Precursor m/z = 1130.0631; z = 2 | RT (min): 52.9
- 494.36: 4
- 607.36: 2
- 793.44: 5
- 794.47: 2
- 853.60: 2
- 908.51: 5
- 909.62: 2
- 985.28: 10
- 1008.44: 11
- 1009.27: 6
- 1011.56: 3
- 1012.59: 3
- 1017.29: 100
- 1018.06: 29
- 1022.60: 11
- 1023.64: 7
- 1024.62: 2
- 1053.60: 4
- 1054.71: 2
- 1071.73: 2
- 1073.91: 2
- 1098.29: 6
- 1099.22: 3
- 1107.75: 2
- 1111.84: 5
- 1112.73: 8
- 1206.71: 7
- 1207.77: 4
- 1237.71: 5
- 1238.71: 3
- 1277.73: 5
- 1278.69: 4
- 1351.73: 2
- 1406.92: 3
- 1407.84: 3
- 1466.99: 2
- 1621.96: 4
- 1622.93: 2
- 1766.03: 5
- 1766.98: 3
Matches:
1. IIPNEASQEAALNN(deam)GEISLM(ox)K (98%)
Calculated mass: 2258.1100 Da
Precursor mass error: +0.7 ppm
Share of listed intensity explained: 73%
Backbone bonds with an ion: 10 of 20
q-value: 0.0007
Species: Clostridioides difficile
Residues the ladder does not order: P3-A6, S7-Q8, A11-L12, G15-E16, S18-K21
Peak annotations:
494.36: y4
607.36: y5
793.44: y7
794.47: y7 iso1
853.60: b8
908.51: y8
909.62: y8 iso1
1008.44: y19-H2O(2+) or y19-NH3(2+)
1017.29: y19(2+)
1022.60: y9
1023.64: y9 iso1
1053.60: b10
1054.71: b10 iso1
1107.75: b11-NH3
1206.71: y11
1207.77: y11 iso1
1237.71: b12
1238.71: b12 iso1
1277.73: y12
1278.69: y12 iso1
1351.73: b13
1406.92: y13
1407.84: y13 iso1
1466.99: b14
1621.96: y15
1622.93: y15 iso1
1766.03: b17
1766.98: b17 iso1

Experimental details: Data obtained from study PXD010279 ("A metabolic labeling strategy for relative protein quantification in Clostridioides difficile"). Taxon: Clostridioides difficile 630. Experimental condition: strain: 630Δerm; material: cells; extract: cytosolic protein fraction; medium: brain heart infusion (BHI) complex medium; time: late exponential phase; internal standard: 15N-labelled cells grown on 15N-CDCM. Peptides were produced with trypsin as the protease. Tandem mass spectra were obtained on LTQ Orbitrap Velos by means of CID fragmentation. Fragments were measured at unit resolution, so match them within 0.5 m/z.